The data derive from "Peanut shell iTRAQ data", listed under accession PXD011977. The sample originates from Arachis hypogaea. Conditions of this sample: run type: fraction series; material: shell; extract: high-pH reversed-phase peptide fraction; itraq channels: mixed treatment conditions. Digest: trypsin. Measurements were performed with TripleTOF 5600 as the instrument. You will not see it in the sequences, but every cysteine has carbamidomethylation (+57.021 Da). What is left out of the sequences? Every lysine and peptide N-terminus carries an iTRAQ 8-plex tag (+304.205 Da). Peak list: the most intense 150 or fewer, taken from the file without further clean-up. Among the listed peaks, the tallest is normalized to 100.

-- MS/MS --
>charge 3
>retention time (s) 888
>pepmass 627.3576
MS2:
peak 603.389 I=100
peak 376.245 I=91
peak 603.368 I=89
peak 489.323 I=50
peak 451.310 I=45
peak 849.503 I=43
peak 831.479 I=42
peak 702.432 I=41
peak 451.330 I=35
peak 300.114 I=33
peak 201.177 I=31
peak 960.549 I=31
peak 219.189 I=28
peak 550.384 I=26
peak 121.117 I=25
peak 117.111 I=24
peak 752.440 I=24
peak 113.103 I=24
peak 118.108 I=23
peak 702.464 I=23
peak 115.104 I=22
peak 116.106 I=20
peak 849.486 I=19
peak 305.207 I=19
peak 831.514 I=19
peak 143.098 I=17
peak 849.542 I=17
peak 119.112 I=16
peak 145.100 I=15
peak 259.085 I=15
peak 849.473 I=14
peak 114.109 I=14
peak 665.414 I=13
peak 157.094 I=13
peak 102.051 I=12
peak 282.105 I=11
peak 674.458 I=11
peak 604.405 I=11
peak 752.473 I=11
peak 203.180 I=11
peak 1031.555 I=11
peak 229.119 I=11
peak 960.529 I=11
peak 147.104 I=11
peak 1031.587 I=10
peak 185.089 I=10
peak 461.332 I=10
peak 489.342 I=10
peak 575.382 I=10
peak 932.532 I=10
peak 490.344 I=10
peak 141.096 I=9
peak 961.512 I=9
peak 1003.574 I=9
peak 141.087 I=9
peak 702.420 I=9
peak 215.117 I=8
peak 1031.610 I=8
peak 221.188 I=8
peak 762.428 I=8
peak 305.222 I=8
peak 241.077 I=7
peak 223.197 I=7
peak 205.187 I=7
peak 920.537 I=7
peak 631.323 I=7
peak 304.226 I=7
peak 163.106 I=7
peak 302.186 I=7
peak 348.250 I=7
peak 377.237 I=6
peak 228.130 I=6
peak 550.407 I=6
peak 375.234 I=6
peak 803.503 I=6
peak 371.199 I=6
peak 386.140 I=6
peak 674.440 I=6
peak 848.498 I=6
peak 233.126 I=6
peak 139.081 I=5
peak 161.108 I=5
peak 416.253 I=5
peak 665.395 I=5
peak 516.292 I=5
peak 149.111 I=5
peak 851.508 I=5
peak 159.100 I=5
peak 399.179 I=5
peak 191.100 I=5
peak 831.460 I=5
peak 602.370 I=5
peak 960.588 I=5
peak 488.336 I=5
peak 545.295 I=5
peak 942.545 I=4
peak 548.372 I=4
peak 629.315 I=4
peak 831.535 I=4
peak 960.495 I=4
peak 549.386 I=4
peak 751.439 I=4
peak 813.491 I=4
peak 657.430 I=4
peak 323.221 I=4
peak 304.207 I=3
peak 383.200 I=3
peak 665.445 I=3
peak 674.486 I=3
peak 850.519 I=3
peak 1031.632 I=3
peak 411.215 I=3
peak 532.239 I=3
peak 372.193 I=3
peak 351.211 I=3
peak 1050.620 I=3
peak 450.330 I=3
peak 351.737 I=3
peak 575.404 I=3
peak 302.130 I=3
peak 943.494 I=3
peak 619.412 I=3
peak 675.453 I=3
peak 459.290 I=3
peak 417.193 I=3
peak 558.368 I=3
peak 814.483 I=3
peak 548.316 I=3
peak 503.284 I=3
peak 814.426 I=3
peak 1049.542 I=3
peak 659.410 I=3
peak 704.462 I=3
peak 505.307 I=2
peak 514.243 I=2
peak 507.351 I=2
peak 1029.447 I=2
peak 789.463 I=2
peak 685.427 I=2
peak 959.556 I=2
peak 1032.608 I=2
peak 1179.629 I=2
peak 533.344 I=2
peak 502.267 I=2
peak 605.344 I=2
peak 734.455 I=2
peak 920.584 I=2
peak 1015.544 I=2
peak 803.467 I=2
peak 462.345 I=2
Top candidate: ALNVEEAPSDVK, probability 99%
PTMs: only the fixed ones | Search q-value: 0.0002 | Source protein: Glutaredoxin-dependent peroxiredoxin (Ahy_B04g069410, A0A444ZCL3) | Residues: 209-220 | Species: Arachis hypogaea | Measured neutral mass: 1879.051 Da | Order not fixed by the main ion series: none
Fragment assignments: 113.103 reporter, 114.109 reporter, 115.104 reporter, 116.106 reporter, 117.111 reporter, 118.108 reporter, 119.112 reporter, 121.117 reporter, 282.105 PSD-H2O internal, 300.114 PSD internal, 302.130 SDV internal, 348.250 a1, 376.245 b1, 416.253 y5-H2O 2+, 451.310 y1, 461.332 a2, 489.342 b2, 516.292 y7-H2O 2+, 550.384 y2, 575.382 a3, 603.368 b3, 665.414 y3, 702.432 b4, 752.440 y4, 813.491 b5-H2O, 831.479 b5, 849.503 y5, 920.537 y6, 932.532 a6, 943.494 b6-NH3, 960.529 b6, 1031.555 b7